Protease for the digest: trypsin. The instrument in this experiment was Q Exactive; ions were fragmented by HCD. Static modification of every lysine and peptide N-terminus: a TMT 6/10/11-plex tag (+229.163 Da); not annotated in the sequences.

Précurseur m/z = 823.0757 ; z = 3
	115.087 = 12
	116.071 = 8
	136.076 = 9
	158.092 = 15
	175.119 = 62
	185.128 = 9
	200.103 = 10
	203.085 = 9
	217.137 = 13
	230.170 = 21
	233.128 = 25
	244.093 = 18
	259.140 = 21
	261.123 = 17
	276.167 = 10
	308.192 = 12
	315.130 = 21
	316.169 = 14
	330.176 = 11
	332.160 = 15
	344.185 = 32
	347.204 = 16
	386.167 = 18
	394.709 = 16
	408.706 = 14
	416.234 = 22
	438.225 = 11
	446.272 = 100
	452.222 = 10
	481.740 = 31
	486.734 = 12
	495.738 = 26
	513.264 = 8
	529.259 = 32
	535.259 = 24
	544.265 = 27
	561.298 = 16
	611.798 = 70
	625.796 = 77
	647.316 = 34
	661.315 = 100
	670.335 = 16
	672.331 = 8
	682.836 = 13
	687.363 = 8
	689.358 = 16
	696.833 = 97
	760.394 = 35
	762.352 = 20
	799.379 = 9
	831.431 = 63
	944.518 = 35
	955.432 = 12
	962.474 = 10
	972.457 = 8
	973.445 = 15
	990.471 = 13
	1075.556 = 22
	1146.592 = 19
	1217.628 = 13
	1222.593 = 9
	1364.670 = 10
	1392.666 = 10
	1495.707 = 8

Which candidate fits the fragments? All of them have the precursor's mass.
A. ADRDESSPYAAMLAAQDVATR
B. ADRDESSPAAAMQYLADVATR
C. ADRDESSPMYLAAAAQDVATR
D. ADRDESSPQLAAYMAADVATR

A, which is ADRDESSPYAAMLAAQDVATR. b and y ions that find a matching peak: 25 for A, 13 for B, 16 for C and 13 for D.

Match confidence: almost certain
Annotated peaks: 446.272 [y4], 661.315 [b10²⁺], 696.833 [b11²⁺], 625.796 [b9²⁺], 831.431 [y8], 175.119 [y1], 944.518 [y9], 760.394 [y7], 344.185 [b4²⁺], 544.265 [b8²⁺], 495.738 [b7²⁺], 233.128 [internal PY-CO], 535.259 [b8-H2O²⁺], 416.234 [b2], 1075.556 [y10], 315.130 [internal AQD], 230.170 [intact tag], 259.140 [y2-NH3], 762.352 [b12²⁺], 1146.592 [y11], 244.093 [internal QD], 386.167 [internal AAQD], 261.123 [internal PY], 670.335 [b4-NH3], 347.204 [y3], 561.298 [y5], 689.358 [y6], 158.092 [y1-NH3], 973.445 [b7-NH3], 332.160 [internal PYA], 316.169 [internal AML], 408.706 [b5²⁺], 1217.628 [y12], 990.471 [b7], 486.734 [b7-H2O²⁺], 330.176 [y3-NH3], 200.103 [internal AQ], 276.167 [y2], 962.474 [a7], 1392.666 [b11], 452.222 [b6²⁺], 1364.670 [a11], 203.085 [internal AM], 799.379 [b5-NH3], 185.128 [internal LA], 136.076 [Imm-Y], 672.331 [y6-NH3], 972.457 [b7-H2O], 687.363 [b4]